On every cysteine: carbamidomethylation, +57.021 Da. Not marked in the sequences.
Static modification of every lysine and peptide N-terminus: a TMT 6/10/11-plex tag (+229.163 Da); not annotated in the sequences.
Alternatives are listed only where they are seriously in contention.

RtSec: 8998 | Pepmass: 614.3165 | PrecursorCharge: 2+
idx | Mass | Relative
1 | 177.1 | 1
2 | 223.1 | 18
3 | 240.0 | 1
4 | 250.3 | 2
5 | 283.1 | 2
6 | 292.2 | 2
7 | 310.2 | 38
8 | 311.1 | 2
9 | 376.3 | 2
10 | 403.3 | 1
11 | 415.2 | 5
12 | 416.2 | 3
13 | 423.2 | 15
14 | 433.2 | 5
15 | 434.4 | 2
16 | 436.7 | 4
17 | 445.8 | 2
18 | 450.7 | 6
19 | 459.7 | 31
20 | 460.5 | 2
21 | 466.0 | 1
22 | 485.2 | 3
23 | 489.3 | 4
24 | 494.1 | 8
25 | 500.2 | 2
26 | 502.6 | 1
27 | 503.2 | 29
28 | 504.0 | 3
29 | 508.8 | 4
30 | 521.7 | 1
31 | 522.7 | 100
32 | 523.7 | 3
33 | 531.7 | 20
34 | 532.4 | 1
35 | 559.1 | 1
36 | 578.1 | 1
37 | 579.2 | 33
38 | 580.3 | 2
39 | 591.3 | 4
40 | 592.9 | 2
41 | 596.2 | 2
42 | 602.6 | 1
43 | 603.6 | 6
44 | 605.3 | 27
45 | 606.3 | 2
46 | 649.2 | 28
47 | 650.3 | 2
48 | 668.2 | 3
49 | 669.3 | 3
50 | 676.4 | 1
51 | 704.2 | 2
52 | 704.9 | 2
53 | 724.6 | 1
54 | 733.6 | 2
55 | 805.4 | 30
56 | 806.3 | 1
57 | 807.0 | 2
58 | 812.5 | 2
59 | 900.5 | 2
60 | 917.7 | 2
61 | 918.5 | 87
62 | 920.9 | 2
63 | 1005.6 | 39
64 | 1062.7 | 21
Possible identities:
  WYPEISGF (99%)
PTMs: only the fixed ones | Precursor error: +0.8 ppm | Bonds covered: 6 of 7 | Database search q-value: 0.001 | Species: Paratrimastix pyriformis | Observed mass: 1226.618 Da | Cleavage: one end was not made by the enzyme | Order taken from the database: P3-E4
Matched peaks: {"223.1": "y2", "292.2": "y3-H2O", "310.2": "y3", "423.2": "y4", "579.2": "b2", "580.3": "b2 M+1", "605.3": "parent-H2O^2", "649.2": "y6", "650.3": "y6 M+1", "805.4": "b4", "806.3": "b4 M+1", "812.5": "y7", "918.5": "b5", "1005.6": "b6", "1062.7": "b7"}

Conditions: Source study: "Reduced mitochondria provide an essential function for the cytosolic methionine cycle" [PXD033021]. The material is from Paratrimastix pyriformis. The sample: material: cells; tmt channels: differential centrifugation subcellular fractions (LOPIT). Digestion enzyme: trypsin. Setup: Orbitrap Fusion, CID. Fragment m/z values are accurate only to about 0.5.